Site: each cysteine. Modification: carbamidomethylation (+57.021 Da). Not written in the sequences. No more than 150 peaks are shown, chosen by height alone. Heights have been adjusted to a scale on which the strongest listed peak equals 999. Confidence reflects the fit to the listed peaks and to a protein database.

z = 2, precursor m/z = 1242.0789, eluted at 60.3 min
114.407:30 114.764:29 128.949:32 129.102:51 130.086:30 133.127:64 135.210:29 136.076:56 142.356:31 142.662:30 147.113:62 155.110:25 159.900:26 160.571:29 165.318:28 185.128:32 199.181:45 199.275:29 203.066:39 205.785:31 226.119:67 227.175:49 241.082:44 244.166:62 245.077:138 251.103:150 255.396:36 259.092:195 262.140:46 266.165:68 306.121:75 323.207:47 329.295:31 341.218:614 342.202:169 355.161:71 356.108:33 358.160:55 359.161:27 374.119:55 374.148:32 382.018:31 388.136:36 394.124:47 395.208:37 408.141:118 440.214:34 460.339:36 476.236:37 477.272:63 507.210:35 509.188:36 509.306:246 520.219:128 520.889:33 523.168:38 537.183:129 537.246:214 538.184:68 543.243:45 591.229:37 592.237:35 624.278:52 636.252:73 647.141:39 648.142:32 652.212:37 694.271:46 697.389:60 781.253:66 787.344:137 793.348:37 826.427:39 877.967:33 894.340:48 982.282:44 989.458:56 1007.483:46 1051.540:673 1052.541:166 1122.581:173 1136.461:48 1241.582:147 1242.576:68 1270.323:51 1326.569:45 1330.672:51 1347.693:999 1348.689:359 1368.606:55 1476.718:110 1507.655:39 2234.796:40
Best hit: LLDYDEEEEPQAPQESTPAPPK
How sure: 99%
Modified residues: none | Chemical formula: C108H163N25O42 | Monoisotopic mass: 2482.1387 Da | Error: +1.8 ppm | Share of listed intensity explained: 63% | Organism: Homo sapiens | Neutral mass: 2482.143 Da
Interpreted peaks:
mz,ion
1347.693,y13
1051.540,y10
341.218,y3
1348.689,y13 isotope
509.306,y5
259.092,EE internal
1122.581,y11
342.202,b3
1052.541,y10 isotope
245.077,DE internal
537.183,YDEE internal
408.141,YDE internal
355.161,EPQ internal
538.184,YDEE internal isotope
226.119,PQ internal
147.113,y1
244.166,y2
697.389,y7
136.076,imm(Y)
374.119,DEE internal
1330.672,y13-NH3
129.102,y1-H2O
227.175,b2
1136.461,b9
323.207,y3-H2O
394.124,DYD internal
543.243,PQEST internal
199.181,a2
241.082,EE-H2O internal
826.427,y8
523.168,DYDE internal
388.136,EEE internal
507.210,LDYD internal
356.108,DEE-H2O internal
130.086,y1-NH3

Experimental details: Organism of origin: Homo sapiens. Frag. method: HCD.